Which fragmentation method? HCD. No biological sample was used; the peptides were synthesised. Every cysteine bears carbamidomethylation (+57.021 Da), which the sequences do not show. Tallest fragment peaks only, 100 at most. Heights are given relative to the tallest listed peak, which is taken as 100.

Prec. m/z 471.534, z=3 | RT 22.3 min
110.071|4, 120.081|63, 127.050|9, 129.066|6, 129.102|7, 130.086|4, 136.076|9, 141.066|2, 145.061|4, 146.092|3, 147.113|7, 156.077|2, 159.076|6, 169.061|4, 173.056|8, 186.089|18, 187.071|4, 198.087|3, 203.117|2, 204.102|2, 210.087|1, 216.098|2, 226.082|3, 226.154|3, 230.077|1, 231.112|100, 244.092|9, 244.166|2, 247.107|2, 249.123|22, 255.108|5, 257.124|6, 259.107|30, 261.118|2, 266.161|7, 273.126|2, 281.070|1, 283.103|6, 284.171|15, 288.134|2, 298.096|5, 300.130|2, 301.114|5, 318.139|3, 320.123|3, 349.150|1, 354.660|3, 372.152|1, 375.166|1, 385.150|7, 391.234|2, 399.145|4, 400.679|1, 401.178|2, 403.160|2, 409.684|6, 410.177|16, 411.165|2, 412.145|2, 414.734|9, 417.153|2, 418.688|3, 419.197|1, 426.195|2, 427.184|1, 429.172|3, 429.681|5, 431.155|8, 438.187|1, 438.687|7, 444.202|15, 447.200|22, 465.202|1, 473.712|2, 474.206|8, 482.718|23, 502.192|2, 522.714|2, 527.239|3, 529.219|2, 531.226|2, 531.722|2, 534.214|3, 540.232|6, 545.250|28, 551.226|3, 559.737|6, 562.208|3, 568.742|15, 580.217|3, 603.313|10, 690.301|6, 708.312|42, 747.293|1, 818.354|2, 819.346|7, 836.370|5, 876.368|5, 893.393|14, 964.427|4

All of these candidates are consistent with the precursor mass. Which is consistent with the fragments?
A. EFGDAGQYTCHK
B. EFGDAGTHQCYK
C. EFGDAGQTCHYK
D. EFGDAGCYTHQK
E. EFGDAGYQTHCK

A, namely EFGDAGQYTCHK.

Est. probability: 99%
Fragment ions:
  110.071 imm H
  120.081 imm F
  129.066 int(AG)
  129.102 y1-H2O
  130.086 y1-NH3
  136.076 imm Y
  145.061 int(GD-CO)
  147.113 y1
  159.076 int(DA-CO)
  173.056 int(GD)
  187.071 int(DA)
  244.092 int(GDA)
  249.123 a2
  257.124 int(AGQ)
  259.107 b2-H2O
  266.161 y2-H2O
  273.126 y4(2+)
  284.171 y2
  298.096 int(CH)
  301.114 int(GDAG)
  320.123 int(FGD)
  349.150 int(GQY)
  354.660 y5(2+)
  372.152 int(DAGQ)
  399.145 int(TCH)
  409.684 y6-H2O(2+)
  410.177 y6-NH3(2+)
  418.688 y6(2+)
  426.195 y3-H2O
  431.155 b4-H2O
  438.687 y7-NH3(2+)
  444.202 y3
  447.200 y7(2+)
  473.712 y8-H2O(2+)
  474.206 y8-NH3(2+)
  482.718 y8(2+)
  502.192 b5-H2O
  527.239 y4-H2O
  531.226 y9-H2O(2+)
  531.722 y9-NH3(2+)
  540.232 y9(2+)
  545.250 y4
  559.737 y10-H2O(2+)
  562.208 int(YTCH)
  568.742 y10(2+)
  690.301 y5-H2O
  708.312 y5
  818.354 y6-H2O
  819.346 y6-NH3
  836.370 y6
  876.368 y7-NH3
  893.393 y7
  964.427 y8